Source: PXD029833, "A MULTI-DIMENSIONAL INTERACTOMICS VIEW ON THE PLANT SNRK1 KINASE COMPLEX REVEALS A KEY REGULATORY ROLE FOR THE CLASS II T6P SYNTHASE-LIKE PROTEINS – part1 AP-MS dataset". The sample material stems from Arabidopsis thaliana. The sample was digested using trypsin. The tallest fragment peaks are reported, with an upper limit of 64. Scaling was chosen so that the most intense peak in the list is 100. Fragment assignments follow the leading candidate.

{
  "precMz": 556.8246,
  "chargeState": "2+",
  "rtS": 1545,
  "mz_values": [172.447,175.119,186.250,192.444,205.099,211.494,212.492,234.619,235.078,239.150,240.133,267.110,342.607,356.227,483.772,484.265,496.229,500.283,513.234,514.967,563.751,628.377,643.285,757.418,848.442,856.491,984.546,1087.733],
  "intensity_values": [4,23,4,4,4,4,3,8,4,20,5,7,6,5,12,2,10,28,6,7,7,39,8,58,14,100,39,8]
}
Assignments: 175.119 y1, 239.150 b2-H2O, 240.133 b2-NH3, 356.227 b3, 483.772 y8-H2O++, 484.265 y8-NH3++, 500.283 y4, 628.377 y5, 757.418 y6, 856.491 y7, 984.546 y8
Possible peptides:
  KQVEKPVER, 99%
Chemical formula: C48H85N15O15 | Calculated mass: 1111.6350 Da | Share of listed intensity explained: 76% | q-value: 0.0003 | Precursor neutral mass: 1111.635 Da | Residues the ladder does not order: P6-E8